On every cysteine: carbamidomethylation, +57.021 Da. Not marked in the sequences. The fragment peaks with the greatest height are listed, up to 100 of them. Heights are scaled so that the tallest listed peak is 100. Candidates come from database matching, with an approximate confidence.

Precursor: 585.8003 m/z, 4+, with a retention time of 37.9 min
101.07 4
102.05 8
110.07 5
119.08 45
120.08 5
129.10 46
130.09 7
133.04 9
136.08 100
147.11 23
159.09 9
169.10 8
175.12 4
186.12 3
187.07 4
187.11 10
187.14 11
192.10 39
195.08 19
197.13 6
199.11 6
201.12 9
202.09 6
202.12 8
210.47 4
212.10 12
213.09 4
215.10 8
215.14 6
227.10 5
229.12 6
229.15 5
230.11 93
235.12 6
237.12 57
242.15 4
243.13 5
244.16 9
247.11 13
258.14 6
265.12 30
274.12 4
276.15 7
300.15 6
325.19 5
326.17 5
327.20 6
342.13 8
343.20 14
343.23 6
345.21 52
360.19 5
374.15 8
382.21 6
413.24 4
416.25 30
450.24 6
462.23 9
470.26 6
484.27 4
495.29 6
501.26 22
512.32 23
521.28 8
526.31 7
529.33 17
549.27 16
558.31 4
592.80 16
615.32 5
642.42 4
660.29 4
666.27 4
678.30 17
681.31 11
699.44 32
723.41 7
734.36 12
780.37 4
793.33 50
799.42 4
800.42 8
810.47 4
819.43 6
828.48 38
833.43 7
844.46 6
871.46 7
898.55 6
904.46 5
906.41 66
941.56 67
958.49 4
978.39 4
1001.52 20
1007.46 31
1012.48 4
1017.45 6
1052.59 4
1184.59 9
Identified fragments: imm. Q (101.07), imm. E (102.05), y_1-H2O (129.10), y_1-NH3 (130.09), imm. C(cam) (133.04), y_1 (147.11), b_2-NH3 (169.10), b_2 (186.12), y_3-NH3 2+ (187.11), b_4-NH3 (382.21), b_5-NH3 (495.29), y_9 2+ (501.26), b_5 (512.32), y_11 2+ (615.32), b_7 (723.41), y_6 (734.36), y_7 (833.43), y_8 (904.46), y_16-NH3 2+ (906.41), y_9 (1001.52), b_9 (1012.48)
Best candidate: KGVNLPNCEVDLPAVSEQDKK [99%]
Modified residues: only the fixed ones; Error: -3.0 ppm; Intensity explained: 21%; Cleavages seen: 10 of 20; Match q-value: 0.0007; Source protein: Pyruvate kinase (LOC116300021, A0A6P8I9C5); Precursor neutral mass: 2339.172 Da; Order not fixed by the main ion series: K1-G2, V3-L5, P6-N7, C8-E9, D11-L12, S16-K20

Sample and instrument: Species: Actinia fragacea. Sample conditions: extract: SDT buffer protein extract, trypsin digest. Cleavage enzyme: trypsin. Fragmentation was carried out by HCD, with Q Exactive HF as the instrument.